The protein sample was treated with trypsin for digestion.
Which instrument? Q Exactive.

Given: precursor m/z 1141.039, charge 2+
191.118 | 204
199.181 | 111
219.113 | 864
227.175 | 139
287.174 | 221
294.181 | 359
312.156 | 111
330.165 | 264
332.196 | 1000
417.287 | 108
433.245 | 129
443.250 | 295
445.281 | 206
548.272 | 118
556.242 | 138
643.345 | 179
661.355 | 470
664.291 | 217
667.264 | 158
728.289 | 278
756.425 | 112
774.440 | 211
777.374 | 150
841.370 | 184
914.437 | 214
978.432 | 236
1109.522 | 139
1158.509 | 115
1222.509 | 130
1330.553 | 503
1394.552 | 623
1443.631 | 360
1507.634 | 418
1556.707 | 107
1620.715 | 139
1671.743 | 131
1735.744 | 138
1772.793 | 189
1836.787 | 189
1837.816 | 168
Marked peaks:
* 294.181 = y2 +FK
* 556.242 = y4 +M(ox)D
* 728.289 = y6 +GD
* 841.370 = y7 +L
* 978.432 = y8 +H
* 1222.509 = y10 +ED
* 1394.552 = y12 +GD
* 1507.634 = y13 +L
* 1620.715 = y14 +I
* 1735.744 = y15 +D
* 1836.787 = y16 +T
* 219.113 = b2 +FA
* 332.196 = b3 +I
* 445.281 = b4 +L
* 661.355 = b6 +TD
* 774.440 = b7 +I
* 664.291 = y6-CH4SO
* 777.374 = y7-CH4SO
* 914.437 = y8-CH4SO
* 1158.509 = y10-CH4SO
* 1330.553 = y12-CH4SO
* 1443.631 = y13-CH4SO
* 1671.743 = y15-CH4SO
* 1772.793 = y16-CH4SO
* 643.345 = b6-H2O
* 756.425 = b7-H2O
* 191.118 = a2
* 417.287 = a4
* 199.181 = internal IL-CO
* 227.175 = internal IL
* 312.156 = internal LTD-H2O
* 330.165 = internal LTD
* 443.250 = internal ILTD
Sequence: FAILTDILGDEDHLGDM(ox)DFK, 0.99
Chemical formula: C101H153N23O35S; Monoisotopic mass: 2280.0620 Da; Cleavages seen: 13 of 19; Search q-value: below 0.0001; Observed mass: 2280.063 Da